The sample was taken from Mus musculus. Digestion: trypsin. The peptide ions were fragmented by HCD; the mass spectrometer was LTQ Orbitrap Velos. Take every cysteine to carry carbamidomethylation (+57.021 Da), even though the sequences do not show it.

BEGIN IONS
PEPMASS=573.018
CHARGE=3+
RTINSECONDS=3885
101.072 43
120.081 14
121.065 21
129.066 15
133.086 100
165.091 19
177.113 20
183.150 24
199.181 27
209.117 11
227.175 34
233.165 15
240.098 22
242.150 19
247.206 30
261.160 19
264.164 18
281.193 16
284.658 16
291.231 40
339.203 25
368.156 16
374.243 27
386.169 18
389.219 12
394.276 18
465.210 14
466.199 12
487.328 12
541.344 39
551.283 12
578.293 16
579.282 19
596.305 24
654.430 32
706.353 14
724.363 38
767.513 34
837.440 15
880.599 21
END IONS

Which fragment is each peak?
y2 +QK(+6) = 281.193; y3 +L = 394.276; y4 +F = 541.344; y5 +I = 654.430; y6 +L = 767.513; y7 +L = 880.599; b3 +QQE = 386.169; b5 +PI = 596.305; b6 +Q = 724.363; b7 +I = 837.440; y2-NH3 = 264.164; b2-NH3 = 240.098; b3-H2O = 368.156; b4-H2O = 465.210; b4-NH3 = 466.199; b5-H2O = 578.293; b5-NH3 = 579.282; b6-H2O = 706.353; a1 = 101.072; internal-IL-CO = 199.181; internal-IL = 227.175; internal-IF-CO = 233.165; internal-IQ = 242.150; internal-IF = 261.160; internal-PIQ = 339.203; internal-LIF = 374.243; internal-FLQ = 389.219; internal-LLIF = 487.328; imm. F = 120.081

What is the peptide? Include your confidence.
QQEPIQILLIFLQK(+6) (high)

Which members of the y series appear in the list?
y2, y3, y4, y5, y6 and y7.